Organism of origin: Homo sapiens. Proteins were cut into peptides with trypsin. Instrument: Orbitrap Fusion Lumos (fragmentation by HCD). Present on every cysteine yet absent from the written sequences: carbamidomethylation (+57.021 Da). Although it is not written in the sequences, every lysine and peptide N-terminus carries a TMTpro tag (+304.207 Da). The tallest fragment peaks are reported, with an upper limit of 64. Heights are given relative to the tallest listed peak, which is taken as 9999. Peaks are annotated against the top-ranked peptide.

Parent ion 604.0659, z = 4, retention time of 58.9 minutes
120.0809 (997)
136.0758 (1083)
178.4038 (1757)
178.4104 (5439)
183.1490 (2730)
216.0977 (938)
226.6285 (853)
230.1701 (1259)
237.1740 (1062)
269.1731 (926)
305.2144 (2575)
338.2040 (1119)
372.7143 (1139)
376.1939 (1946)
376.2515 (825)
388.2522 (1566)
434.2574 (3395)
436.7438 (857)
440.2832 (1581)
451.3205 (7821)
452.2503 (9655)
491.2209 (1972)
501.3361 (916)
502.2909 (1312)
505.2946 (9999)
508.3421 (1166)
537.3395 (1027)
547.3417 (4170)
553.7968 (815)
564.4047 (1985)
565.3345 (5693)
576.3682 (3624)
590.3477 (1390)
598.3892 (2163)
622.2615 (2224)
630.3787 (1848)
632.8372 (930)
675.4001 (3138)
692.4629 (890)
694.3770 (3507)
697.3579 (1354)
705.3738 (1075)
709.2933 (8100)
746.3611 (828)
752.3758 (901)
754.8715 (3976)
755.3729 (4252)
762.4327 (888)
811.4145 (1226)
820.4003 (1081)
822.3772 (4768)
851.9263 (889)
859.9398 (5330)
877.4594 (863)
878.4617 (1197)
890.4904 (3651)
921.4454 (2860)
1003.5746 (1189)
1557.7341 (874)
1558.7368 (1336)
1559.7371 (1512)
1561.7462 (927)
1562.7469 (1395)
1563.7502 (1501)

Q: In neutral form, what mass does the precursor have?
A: Using (m/z − 1.00728) × 4, the mass is 2412.234 Da.

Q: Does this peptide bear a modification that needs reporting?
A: Negative.

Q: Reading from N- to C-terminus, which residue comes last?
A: R, that is, arginine.

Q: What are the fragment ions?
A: 376.19 (y3), 491.22 (y4), 622.26 (y5), 709.29 (y6), 822.38 (y7), 921.45 (y8), 434.26 (b1), 547.34 (b2), 675.40 (b3), 762.43 (b4), 890.49 (b5), 1003.57 (b6), 305.21 (cleaved tag)

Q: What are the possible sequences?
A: ELQSQISDTSVVLSMDNSR 90%

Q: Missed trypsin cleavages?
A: Missed cleavages: none.

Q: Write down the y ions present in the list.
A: y3, y4, y5, y6, y7 and y8.